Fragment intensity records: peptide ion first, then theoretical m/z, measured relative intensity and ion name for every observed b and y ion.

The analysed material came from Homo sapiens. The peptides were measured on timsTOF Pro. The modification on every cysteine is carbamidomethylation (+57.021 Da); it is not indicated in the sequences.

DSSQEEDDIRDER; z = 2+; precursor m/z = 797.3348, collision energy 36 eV
304.162 94 y2
419.188 88 y3
688.374 73 y5
791.269 100 b7
803.401 58 y6

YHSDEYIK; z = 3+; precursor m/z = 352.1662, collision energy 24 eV
260.197 68 y2
301.130 51 b2
388.162 100 b3
423.260 42 y3
503.188 48 b4
552.303 22 y4
632.231 72 b5

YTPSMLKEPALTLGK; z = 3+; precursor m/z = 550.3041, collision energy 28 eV
350.224 86 y7++
418.266 100 y4
531.350 62 y5
535.334 10 y10++
600.855 18 y11++
602.387 90 y6
692.897 99 y13++
699.440 46 y7
723.389 45 b13++
743.421 50 y14++
821.423 40 b7
828.483 98 y8

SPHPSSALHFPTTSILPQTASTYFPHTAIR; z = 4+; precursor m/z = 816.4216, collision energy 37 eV
322.151 15 b3
347.703 26 y6++
359.240 32 y3
389.198 27 b8++
457.728 35 b9++
460.288 13 y4
506.236 25 b5
531.262 41 b10++
630.312 28 b12++
632.328 13 y11++
694.399 100 y6
724.352 24 b14++
777.389 17 b8
780.894 19 b15++
795.407 33 y14++
837.436 23 b16++
841.468 17 y7
851.949 20 y15++
914.448 17 b9
949.992 26 b18++
1004.531 15 y8
1061.516 16 b10
1105.579 13 y9
1192.611 10 y10
1263.648 5 y11
1364.696 9 y12

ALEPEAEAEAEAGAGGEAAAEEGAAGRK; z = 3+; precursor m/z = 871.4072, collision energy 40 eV
360.235 40 y3
480.249 55 y10++
515.767 50 y11++
637.310 44 y14++
672.829 91 y15++
736.858 100 y17++
901.419 52 y20++
959.490 32 y10
1001.459 72 y22++
1030.528 19 y11
1150.025 38 y25++
1211.543 54 b12

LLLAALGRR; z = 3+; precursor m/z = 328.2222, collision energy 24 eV
286.685 82 y5++
322.204 25 y6++
378.746 100 y7++
435.288 79 y8++
501.326 65 y4
572.363 35 y5
643.400 88 y6
756.484 33 y7

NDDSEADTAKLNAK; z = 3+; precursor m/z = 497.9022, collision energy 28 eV
230.077 22 b2
430.745 52 y8++
445.277 50 y4
466.264 76 y9++
530.785 100 y10++
573.372 68 y5
574.301 83 y11++
631.815 85 y12++
644.409 41 y6
745.457 50 y7
860.484 59 y8
931.521 32 y9

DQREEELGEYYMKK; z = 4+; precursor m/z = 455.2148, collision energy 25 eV
275.208 45 y2
285.159 34 y4++
366.691 29 y5++
394.164 57 b6++
400.194 31 b3
406.248 62 y3
431.212 33 y6++
450.707 34 b7++
459.723 91 y7++
516.265 55 y8++
529.237 25 b4
569.312 56 y4
580.786 35 y9++
658.279 59 b5
732.375 100 y5
787.322 47 b6
861.417 38 y6
918.439 19 y7
957.427 18 b8
1031.523 10 y8
1086.470 23 b9

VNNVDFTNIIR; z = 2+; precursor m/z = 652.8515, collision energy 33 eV
214.119 10 b2
288.203 11 y2
328.162 78 b3
401.287 17 y3
427.230 19 b4
515.330 48 y4
542.257 6 b5
616.378 37 y5
763.446 40 y6
790.373 15 b7
878.473 100 y7
977.541 24 y8
1091.584 22 y9
1205.627 9 y10